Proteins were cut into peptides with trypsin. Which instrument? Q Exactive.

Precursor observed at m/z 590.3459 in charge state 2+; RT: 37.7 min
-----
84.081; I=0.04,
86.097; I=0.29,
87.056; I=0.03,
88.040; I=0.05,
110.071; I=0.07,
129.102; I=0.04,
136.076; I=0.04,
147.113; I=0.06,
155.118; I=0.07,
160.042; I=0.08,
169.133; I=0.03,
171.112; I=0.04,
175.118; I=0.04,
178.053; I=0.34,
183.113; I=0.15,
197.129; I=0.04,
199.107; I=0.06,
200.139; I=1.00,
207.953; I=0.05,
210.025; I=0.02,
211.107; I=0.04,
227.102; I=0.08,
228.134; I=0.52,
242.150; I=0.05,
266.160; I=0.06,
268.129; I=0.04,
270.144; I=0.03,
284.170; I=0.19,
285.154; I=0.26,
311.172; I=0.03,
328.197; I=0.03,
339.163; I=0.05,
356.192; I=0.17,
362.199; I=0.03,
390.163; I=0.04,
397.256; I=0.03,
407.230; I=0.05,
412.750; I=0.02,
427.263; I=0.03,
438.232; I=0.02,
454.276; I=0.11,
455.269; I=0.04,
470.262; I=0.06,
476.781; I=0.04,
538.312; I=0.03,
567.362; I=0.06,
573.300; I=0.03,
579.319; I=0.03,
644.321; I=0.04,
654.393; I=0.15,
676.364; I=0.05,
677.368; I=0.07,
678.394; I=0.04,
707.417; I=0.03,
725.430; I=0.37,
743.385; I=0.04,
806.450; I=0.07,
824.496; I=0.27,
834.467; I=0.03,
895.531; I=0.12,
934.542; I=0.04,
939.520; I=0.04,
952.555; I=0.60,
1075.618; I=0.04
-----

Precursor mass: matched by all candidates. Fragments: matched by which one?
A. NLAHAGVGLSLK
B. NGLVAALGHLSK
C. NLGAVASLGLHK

Answer: C, NLGAVASLGLHK. For the b and y ions, the match counts are 4 for A, 6 for B and 15 for C.

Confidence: 0.99
Peak labels: immonium K-17 (84.081) | immonium L/I (86.097) | a1 (87.056) | immonium H (110.071) | y1-18 (129.102) | y1 (147.113) | int(LG) (171.112) | a2 (200.139) | b2-17 (211.107) | b2 (228.134) | int(LGA) (242.150) | y2-18 (266.160) | b3-17 (268.129) | y2 (284.170) | b3 (285.154) | a4 (328.197) | b4-17 (339.163) | b4 (356.192) | y3 (397.256) | y8^2 (412.750) | b5-17 (438.232) | y4 (454.276) | y10^2 (476.781) | y5 (567.362) | y6 (654.393) | y7-18 (707.417) | y7 (725.430) | y8 (824.496) | y9 (895.531) | y10-18 (934.542) | y10 (952.555)